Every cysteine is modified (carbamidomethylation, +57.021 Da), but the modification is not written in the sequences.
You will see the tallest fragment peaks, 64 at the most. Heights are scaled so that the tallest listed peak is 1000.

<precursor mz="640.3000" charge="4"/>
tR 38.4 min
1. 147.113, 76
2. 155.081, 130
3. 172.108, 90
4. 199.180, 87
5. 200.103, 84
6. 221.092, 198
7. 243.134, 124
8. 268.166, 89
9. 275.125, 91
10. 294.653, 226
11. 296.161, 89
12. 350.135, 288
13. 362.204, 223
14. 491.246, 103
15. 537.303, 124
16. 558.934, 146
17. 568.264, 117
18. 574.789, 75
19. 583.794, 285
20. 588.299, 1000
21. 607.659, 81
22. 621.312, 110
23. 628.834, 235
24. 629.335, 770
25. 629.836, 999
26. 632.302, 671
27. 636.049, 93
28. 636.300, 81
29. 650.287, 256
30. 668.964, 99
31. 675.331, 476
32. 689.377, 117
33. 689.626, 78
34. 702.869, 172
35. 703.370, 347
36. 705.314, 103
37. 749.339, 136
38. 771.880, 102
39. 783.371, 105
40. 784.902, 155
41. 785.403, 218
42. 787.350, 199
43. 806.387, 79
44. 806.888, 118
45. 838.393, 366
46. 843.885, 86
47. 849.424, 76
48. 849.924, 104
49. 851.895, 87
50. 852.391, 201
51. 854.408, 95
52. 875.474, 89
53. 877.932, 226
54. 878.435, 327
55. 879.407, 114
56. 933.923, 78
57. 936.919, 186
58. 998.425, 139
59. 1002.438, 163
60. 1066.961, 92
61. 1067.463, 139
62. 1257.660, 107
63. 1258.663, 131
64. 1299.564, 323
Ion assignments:
147.113  y1
362.204  y4
491.246  y5
588.299  y6
294.653  y6^2
675.331  y7
838.393  y8
998.425  y9
1299.564  y12
650.287  y12^2
787.350  y14^2
843.885  y15^2
879.407  y16^2
936.919  y17^2
1002.438  y18^2
1066.961  y19^2
749.339  y20^3
200.103  b2
296.161  b3-NH3
537.303  b5-H2O
783.371  b7-H2O
854.408  b8-H2O
621.312  b11-H2O^2
771.880  b14-H2O^2
851.895  b15-H2O^2
852.391  b15-NH3^2
933.923  b16-NH3^2
172.108  a2
636.049  parent-NH3^4
155.081  internal PG
243.134  internal LE
275.125  internal HH
636.300  parent-NH3^4 iso1
1067.463  y19^2 iso1
Matches:
1. QAILEMDAIHHPGFCYSPEGGTK (confident)
Mods: only the fixed ones | Formula: C112H168N30O35S2 | Precursor mass error: -0.8 ppm | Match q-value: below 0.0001 | From protein: Pleckstrin homology domain-containing family G member 1 (PLEKHG1, Q9ULL1) | Protein's organism: Homo sapiens | Measured neutral mass: 2557.171 Da | Order not fixed by the main ion series: Q1-A2, P12-F14, G20-T22

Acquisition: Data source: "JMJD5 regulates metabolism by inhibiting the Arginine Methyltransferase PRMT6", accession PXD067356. Organisms in this study: Homo sapiens and Mus musculus. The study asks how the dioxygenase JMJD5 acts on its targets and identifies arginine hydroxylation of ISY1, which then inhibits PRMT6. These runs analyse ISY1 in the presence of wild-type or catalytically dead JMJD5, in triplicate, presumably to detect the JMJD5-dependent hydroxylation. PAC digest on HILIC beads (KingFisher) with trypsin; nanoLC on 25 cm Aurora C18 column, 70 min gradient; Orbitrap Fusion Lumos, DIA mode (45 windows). The sample: genotype: JMJD5 catalytically dead mutant. Protease: trypsin. MS/MS on Orbitrap Fusion Lumos, fragmentation by HCD.